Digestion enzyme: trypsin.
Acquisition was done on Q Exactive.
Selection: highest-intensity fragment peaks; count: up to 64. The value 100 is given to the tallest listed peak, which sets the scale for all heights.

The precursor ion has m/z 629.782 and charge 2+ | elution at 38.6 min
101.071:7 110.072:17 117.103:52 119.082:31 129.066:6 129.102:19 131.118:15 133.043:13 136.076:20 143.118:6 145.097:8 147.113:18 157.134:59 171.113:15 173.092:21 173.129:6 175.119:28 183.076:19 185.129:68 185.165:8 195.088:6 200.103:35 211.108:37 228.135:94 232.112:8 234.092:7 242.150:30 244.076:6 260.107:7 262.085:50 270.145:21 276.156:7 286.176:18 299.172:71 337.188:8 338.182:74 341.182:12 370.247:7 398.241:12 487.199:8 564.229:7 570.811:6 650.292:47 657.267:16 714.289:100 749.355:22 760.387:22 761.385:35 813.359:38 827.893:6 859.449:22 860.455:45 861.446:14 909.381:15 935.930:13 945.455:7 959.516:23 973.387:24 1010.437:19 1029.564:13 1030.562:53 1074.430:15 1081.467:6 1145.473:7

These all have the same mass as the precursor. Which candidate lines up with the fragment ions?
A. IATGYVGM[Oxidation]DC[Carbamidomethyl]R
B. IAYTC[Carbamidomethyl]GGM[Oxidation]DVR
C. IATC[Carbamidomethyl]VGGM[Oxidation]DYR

IATC[Carbamidomethyl]VGGM[Oxidation]DYR (C). Ion matches (b and y): 7 for A, 5 for B and 11 for C.

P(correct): 0.99
Interpreted peaks:
y1+ +R: 175.119
y2+ +Y: 338.182
y5+ +GM[Oxidation]D: 657.267
y6+ +G: 714.289
y7+ +V: 813.359
y8+ +C[Carbamidomethyl]: 973.387
y8++: 487.199
y9+ +T: 1074.430
y10+ +A: 1145.473
b2+ +IA: 185.129
b3+ +T: 286.176
y6-CH4SO+: 650.292
y7-CH4SO+: 749.355
y9-CH4SO+: 1010.437
a2+: 157.134
GGM[Oxidation] internal: 262.085
immonium C(cam): 133.043
immonium Y: 136.076
Probable co-eluting peptide: VQAVVGELQGEK (2+), giving y1+ 147.113, b2+ 228.135, y2+ 276.156, b3+ 299.172, b4+ 398.241, y7+ 760.387, y8+ 859.449, y10+ 1029.564